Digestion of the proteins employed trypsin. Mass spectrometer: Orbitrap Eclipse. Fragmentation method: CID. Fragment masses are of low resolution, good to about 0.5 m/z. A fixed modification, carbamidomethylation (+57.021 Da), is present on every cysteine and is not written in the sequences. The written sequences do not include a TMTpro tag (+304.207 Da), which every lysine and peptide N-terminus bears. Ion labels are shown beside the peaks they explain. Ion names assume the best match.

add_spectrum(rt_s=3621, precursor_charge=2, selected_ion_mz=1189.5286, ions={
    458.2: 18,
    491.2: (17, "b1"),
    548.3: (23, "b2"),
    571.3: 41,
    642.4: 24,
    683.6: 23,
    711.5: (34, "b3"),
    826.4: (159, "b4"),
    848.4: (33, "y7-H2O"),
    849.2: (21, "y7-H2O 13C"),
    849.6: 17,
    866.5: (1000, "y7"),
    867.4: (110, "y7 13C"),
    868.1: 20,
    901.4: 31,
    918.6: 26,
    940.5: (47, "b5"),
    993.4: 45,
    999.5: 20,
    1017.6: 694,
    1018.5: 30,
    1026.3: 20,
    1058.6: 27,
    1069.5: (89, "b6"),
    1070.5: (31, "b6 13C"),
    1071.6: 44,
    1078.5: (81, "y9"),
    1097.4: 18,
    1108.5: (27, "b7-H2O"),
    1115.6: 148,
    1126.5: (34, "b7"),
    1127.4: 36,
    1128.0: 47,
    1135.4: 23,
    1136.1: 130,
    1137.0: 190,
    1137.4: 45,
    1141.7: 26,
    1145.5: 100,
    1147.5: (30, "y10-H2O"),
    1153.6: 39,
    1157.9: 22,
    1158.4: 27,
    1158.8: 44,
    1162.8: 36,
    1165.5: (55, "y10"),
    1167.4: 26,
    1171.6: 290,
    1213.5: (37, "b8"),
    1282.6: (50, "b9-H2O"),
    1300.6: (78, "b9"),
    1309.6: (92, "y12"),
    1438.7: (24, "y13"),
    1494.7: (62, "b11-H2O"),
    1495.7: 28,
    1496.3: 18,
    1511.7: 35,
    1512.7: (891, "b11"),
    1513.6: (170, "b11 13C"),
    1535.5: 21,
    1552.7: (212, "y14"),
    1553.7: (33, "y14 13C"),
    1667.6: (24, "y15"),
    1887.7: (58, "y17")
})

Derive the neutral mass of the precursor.
The neutral mass is 2377.043 Da, from (m/z − 1.00728) × 2.

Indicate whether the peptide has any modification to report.
No modification to report.

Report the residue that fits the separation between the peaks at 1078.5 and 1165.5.
That is a gap of 87.0, so it matches serine (S) (residue mass 87.0).

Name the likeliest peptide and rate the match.
WGYDNEGSSPDPSNETYR
Probability: 0.99

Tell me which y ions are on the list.
y7, y9, y10, y12, y13, y14, y15 and y17.

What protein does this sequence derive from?
Zinc carboxypeptidase (KY5_1872c, A0A291Q522), residues 273 to 290.

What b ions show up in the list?
b1, b2, b3, b4, b5, b6, b7, b8, b9 and b11.

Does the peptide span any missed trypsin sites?
Missed cleavages: none.